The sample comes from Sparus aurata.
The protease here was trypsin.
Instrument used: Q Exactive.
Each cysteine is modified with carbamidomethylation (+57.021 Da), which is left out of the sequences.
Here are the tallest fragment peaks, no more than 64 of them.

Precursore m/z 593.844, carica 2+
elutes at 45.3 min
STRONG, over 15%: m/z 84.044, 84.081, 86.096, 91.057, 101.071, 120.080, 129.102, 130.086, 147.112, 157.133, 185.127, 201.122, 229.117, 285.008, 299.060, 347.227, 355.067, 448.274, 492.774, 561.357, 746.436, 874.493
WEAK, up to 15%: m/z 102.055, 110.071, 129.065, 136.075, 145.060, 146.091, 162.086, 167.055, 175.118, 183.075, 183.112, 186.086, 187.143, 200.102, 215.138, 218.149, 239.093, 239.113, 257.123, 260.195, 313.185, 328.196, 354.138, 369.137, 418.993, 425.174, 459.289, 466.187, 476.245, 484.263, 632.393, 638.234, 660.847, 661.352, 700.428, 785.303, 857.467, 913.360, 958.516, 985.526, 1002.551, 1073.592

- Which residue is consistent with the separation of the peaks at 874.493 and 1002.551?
  A residue mass of 128.059, that of glutamine (Q), matches the observed gap of 128.058.

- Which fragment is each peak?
  Imm-Q-NH3 at 84.04, Imm-K-NH3 at 84.08, Imm-L/I at 86.10, Imm-Q at 101.07, y1-H2O at 129.10, y1-NH3 at 130.09, y1 at 147.11, a2 at 157.13, internal-SL-H2O at 183.11, b2 at 185.13, internal-NA at 186.09, internal-IT-CO at 187.14, internal-AQ at 200.10, internal-SL at 201.12, internal-IT at 215.14, internal-QQ at 257.12, y2 at 260.20, b3 at 313.19, y3 at 347.23, y4 at 448.27, y9-H2O++ at 492.77, y5 at 561.36, y6 at 632.39, y7 at 746.44, y8-NH3 at 857.47, y8 at 874.49, y9-NH3 at 985.53, y9 at 1002.55, y10 at 1073.59

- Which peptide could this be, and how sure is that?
  LAQQNAITSLK - 0.99

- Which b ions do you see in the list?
  b2 and b3.

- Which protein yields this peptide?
  non-specific protein-tyrosine kinase (PTK2B, A0A671V7Z7), residues 941 to 951.

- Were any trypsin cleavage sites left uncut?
  None present.

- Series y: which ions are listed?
  y1, y2, y3, y4, y5, y6, y7, y8, y9 and y10.